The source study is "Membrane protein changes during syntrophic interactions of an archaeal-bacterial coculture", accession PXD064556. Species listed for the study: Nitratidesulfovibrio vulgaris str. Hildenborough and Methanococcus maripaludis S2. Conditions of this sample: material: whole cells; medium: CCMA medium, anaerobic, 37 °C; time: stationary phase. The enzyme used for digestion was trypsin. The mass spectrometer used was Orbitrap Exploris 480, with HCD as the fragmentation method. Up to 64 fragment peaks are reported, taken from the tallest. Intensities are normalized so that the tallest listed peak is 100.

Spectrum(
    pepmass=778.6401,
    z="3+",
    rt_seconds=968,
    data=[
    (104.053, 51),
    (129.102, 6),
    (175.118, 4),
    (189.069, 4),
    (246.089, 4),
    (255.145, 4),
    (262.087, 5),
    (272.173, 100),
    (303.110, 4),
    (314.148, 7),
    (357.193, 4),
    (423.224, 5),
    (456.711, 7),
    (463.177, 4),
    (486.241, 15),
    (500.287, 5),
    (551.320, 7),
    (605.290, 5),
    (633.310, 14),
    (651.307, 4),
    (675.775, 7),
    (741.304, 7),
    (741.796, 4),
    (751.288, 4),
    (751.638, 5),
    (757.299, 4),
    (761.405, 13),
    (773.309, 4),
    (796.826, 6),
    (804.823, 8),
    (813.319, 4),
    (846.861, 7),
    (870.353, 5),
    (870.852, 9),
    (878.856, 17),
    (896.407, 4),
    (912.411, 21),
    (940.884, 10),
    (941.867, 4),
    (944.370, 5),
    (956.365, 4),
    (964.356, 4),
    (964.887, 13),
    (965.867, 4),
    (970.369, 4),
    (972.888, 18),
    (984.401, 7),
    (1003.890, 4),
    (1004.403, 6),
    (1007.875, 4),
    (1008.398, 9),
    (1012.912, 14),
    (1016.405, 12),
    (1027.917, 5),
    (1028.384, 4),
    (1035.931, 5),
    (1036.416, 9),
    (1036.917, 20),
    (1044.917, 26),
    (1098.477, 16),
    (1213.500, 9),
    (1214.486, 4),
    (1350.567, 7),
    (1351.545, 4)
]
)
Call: GGMGSGMM[Oxidation]QMHDGEGPHRGQNM[Oxidation]
Certainty: 0.55
Alternatives: GGMGSGM[Oxidation]MQMHDGEGPHRGQNM[Oxidation] 0.30; GGMGSGMMQM[Oxidation]HDGEGPHRGQNM[Oxidation] 0.10
Same sequence; the site is what is uncertain.
Species: Nitratidesulfovibrio vulgaris
Measured neutral mass: 2332.898 Da
Peak assignments for the first candidate: 104.053 (Imm-M), 246.089 (b3), 262.087 (y2-H2O), 303.110 (b4), 456.711 (y8^2+), 675.775 (y12^2+), 741.304 (y13^2+), 796.826 (y14-NH3^2+), 870.353 (y15-NH3^2+), 870.852 (y15-NH3^2+ 13C), 878.856 (y15^2+), 912.411 (y8), 940.884 (y17-CH4SO^2+), 944.370 (y16^2+), 964.356 (y17-NH3^2+), 972.888 (y17^2+), 984.401 (y18-CH4SO^2+), 1007.875 (y18-NH3^2+), 1012.912 (y19-CH4SO^2+), 1016.405 (y18^2+), 1027.917 (b20^2+), 1036.416 (y19-NH3^2+), 1036.917 (y19-NH3^2+ 13C), 1044.917 (y19^2+), 1098.477 (y10), 1213.500 (y11), 1350.567 (y12)